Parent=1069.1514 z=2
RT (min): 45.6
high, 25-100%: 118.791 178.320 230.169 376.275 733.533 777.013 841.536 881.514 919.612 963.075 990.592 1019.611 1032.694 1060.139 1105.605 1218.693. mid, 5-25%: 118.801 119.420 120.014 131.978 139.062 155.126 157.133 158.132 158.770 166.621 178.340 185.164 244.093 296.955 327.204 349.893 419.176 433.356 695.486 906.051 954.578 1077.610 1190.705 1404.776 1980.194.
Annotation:
y1: 376.275
y2: 733.533
y3: 919.612
y4: 1032.694
y5 2+: 695.486
y6 2+: 777.013
y7 2+: 841.536
y8 2+: 906.051
y9 2+: 963.075
y10 2+: 1019.611
b3: 327.204
b7: 1105.605
b8: 1218.693
b9: 1404.776
b10 2+: 881.514
a2: 185.164
a7: 1077.610
a8: 1190.705
p-H2O 2+: 1060.139
int(NE): 244.093
tag ion: 230.169
Ranked matches:
  VINEEYK[TMT6plex]IWK[TMT6plex]K[TMT6plex] | 0.99
Mods: a TMT 6/10/11-plex tag on K7, a TMT 6/10/11-plex tag on K10 and a TMT 6/10/11-plex tag on K11
Calculated mass: 2136.2915 Da
Explained intensity: 75%
Neutral mass: 2136.288 Da
Residues the ladder does not order: none

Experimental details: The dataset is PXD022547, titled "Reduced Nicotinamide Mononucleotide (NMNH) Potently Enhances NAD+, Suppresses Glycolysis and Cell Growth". The analysed material came from Homo sapiens. Recorded for this sample: material: cultured cells. Digestion: trypsin. The instrument in this experiment was Orbitrap Fusion Lumos; ions were fragmented by HCD.